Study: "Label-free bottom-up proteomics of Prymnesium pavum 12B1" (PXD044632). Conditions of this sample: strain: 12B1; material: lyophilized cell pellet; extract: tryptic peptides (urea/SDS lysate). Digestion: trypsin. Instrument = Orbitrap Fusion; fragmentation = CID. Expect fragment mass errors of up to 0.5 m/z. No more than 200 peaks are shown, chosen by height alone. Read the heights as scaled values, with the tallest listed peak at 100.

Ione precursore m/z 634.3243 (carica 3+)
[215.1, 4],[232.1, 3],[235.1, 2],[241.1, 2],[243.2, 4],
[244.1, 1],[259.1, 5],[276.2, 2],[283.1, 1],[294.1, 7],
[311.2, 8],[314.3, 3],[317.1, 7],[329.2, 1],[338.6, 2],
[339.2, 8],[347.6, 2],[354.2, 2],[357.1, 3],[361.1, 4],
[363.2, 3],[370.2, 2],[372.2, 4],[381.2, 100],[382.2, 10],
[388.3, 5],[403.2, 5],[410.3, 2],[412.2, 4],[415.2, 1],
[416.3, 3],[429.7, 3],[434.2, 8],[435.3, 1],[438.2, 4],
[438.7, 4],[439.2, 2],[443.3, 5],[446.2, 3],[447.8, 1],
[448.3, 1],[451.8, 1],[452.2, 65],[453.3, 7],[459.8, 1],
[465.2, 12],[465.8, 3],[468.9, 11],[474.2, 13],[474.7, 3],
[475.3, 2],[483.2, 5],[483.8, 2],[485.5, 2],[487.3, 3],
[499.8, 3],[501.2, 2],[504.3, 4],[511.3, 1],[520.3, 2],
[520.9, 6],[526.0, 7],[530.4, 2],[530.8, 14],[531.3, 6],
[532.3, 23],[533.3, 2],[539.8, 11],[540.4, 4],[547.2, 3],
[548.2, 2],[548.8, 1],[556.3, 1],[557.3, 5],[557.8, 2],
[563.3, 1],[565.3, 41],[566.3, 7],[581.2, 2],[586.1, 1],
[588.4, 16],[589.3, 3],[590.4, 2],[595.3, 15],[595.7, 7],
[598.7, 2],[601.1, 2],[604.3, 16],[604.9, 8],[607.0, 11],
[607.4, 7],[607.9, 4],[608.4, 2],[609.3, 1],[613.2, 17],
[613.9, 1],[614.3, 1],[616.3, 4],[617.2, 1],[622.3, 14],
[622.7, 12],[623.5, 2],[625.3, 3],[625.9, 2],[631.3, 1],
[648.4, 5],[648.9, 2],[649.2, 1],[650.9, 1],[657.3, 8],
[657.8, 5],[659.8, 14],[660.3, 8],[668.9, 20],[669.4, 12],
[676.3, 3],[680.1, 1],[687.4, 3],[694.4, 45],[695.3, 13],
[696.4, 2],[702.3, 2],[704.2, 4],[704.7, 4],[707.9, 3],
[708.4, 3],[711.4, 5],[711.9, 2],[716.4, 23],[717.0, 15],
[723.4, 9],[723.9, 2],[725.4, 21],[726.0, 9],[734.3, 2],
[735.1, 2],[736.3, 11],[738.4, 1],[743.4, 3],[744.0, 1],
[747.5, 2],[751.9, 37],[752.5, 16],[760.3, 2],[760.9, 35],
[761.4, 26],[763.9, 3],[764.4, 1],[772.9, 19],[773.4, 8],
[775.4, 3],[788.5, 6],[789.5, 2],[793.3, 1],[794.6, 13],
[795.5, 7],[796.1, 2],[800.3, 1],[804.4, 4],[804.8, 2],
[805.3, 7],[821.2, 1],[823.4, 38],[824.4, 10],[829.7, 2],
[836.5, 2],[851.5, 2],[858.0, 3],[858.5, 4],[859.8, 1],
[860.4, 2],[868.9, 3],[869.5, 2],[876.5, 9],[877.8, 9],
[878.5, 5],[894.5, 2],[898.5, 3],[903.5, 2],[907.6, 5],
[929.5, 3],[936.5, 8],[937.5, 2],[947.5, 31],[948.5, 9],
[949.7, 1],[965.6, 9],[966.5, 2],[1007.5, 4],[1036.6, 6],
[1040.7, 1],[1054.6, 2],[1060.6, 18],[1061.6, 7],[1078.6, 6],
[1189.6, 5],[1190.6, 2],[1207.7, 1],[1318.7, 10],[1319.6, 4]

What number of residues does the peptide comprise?
Its length is 18 residues.

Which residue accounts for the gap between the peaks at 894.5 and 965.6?
Observed difference: 71.1. Matching residue: alanine (A). Residue mass: 71.0.

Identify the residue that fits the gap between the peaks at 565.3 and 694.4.
Here the gap is 129.1, a match for glutamate (E) with its residue mass of 129.0.

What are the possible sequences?
- EGGIVSHLTALEEIASM[+15.9949]K [0.99]

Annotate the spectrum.
y2 (294.1), y3 (381.2), y4 (452.2), y5 (565.3), y6 (694.4), y7 (823.4), y8 (936.5), y8²⁺ (468.9), y9 (1007.5), y9²⁺ (504.3), y13²⁺ (723.4), y14²⁺ (772.9), y16²⁺ (858.0), b4 (357.1), b9 (894.5), b10 (965.6), b11 (1078.6), b11²⁺ (539.8), b12²⁺ (604.3), b13²⁺ (668.9), b14²⁺ (725.4), b15²⁺ (760.9), b16²⁺ (804.4), y3-H2O (363.2), y4-H2O (434.2), y6-H2O (676.3), b4-H2O (339.2), b5-H2O (438.2), b8-H2O (775.4), b10-H2O (947.5), b10-H2O²⁺ (474.2), b11-H2O (1060.6), b11-H2O²⁺ (530.8), b12-H2O (1189.6), b12-H2O²⁺ (595.3), b13-H2O (1318.7), b13-H2O²⁺ (659.8), b14-H2O²⁺ (716.4), b15-H2O²⁺ (751.9), y3 13C (382.2), y4-H2O 13C (435.3), y4 13C (453.3), y5 13C (566.3), y6 13C (695.3), y7 13C (824.4), y8 13C (937.5), b10-H2O 13C (948.5), b10 13C (966.5), b11-H2O 13C (1061.6), b12-H2O 13C (1190.6), b13-H2O 13C (1319.6)

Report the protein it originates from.
Plasma membrane ATPase (AB1Y20_014485, A0AB34IDV0), residues 297 to 314.

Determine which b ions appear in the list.
b4, b9, b10, b11, b12, b13, b14, b15 and b16.